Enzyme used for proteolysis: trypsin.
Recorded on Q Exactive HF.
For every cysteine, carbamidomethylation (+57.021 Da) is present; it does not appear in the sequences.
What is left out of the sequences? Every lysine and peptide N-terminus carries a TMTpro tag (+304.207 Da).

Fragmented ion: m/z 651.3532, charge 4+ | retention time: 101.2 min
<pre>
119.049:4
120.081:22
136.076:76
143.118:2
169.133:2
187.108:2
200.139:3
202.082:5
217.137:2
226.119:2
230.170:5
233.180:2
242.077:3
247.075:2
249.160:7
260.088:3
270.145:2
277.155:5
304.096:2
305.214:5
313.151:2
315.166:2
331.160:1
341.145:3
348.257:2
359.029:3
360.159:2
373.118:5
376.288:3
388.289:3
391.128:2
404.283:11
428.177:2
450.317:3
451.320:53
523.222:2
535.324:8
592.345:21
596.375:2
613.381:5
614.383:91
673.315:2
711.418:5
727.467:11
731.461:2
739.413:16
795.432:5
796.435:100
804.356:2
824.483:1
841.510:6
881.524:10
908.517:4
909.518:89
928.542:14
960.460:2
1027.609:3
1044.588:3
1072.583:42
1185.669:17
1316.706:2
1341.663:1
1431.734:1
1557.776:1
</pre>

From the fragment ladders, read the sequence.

The precursor is at m/z 651.3532, its charge is 4+, and its neutral mass is 2601.384 Da.

y series, read from the C-terminus, starting from water plus a proton (19.018):
y1 451.320: +432.302 = K(+304.21)
y2 614.383: +163.063 = Y
y3 727.467: +113.084 = L/I
y4 841.510: +114.043 = N
y5 928.542: +87.032 = S
y6 1027.609: +99.067 = V
End of the y ladder to MH+: 1574.78 = a stretch that the mass alone does not identify

b-ion ladder, read starting at the N-terminus, from a single proton (1.007):
b1 404.283: +403.276 = V with the terminal +304.21
b2 535.324: +131.041 = M
b3 592.345: +57.021 = G
b4 739.413: +147.068 = F
b5 796.435: +57.022 = G
b6 909.518: +113.083 = L/I
b7 1072.583: +163.065 = Y
b8 1185.669: +113.086 = L/I
b9 1316.706: +131.037 = M
b10 1431.734: +115.028 = D

b 1431.734 plus y 1027.609 differs from the neutral mass plus two protons by 144.06 = a gap that fits G + S (order open)

What the steps support is VMGFGLYLMD(144.06 Da)VSNLYK; they leave the rest open. L = Leu or Ile.

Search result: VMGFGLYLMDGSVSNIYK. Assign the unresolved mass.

The gap of 144.06 is GS, calculated 144.053.
Its calculated mass is 2601.383 Da, and the precursor gives 2601.384.

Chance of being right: 99%
Marked peaks: 796.435 b5, 614.383 y2, 909.518 b6, 136.076 immonium Y, 451.320 y1, 1072.583 b7, 120.081 immonium F, 592.345 b3, 1185.669 b8, 739.413 b4, 928.542 y5, 727.467 y3, 404.283 b1, 881.524 a6, 535.324 b2, 249.160 int LY-CO, 841.510 y4, 711.418 a4, 305.214 tag ion, 202.082 int SN, 277.155 int LY, 1044.588 a7, 376.288 a1, 260.088 int DGS, 242.077 int DGS-H2O, 1027.609 y6, 304.096 int MDG, 391.128 int MDGS, 247.075 int MD, 315.166 int SNI, 360.159 int LMD, 187.108 int SV, 523.222 int YLMD, 1316.706 b9, 596.375 y2-H2O, 331.160 int GSVS, 1557.776 b12-H2O, 824.483 y4-NH3, 1431.734 b10